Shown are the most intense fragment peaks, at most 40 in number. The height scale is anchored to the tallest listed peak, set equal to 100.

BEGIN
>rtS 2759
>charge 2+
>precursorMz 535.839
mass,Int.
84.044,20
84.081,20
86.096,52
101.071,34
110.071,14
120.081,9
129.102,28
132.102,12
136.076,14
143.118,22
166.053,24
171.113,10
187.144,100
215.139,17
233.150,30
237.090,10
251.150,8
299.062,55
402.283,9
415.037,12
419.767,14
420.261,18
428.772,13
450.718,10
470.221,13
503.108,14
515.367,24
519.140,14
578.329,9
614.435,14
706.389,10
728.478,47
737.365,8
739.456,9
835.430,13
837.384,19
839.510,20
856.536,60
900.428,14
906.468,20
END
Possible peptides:
- TLQNVLRKV (confidence 99%)
Modifications: none; Calculated monoisotopic mass: 1069.6608 Da; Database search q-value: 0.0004; Protein: Importin subunit beta-1 (KPNB1, Q14974); Residues: 587-595; Measured neutral mass: 1069.663 Da; Order not shown by the fragments: T1-L2, R7-V9
Explained peaks: 402.283 [y3], 515.367 [y4], 614.435 [y5], 728.478 [y6], 856.536 [y7], 428.772 [y7 2+], 215.139 [b2], 839.510 [y7-NH3], 420.261 [y7-NH3 2+], 187.144 [a2], 84.044 [imm(Q-NH3)], 84.081 [imm(K-NH3)], 86.096 [imm(L/I)], 101.071 [imm(Q)]
Probably mixed in: HLVDIQEAM[+15.9949] (2+), giving 166.053 [y1], 237.090 [y2], 251.150 [b2], 578.329 [b5], 706.389 [b6], 835.430 [b7], 906.468 [b8]

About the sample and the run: Taxonomy: Homo sapiens. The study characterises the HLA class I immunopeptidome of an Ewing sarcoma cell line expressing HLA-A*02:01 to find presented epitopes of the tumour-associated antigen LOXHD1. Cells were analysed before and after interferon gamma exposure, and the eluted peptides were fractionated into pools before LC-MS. Sample details: run type: fraction series; strain: SK-N-MC expressing HLA-A*02:01; material: cells; health: Ewing sarcoma; treatment: interferon gamma; dose: 100 IU/mL; time: 24 h; extract: HLA class I peptides (bb7.2 immunoprecipitation); fraction: 10. The peptides under study were measured in the absence of a protease digestion step. These are HCD spectra acquired on Orbitrap Fusion.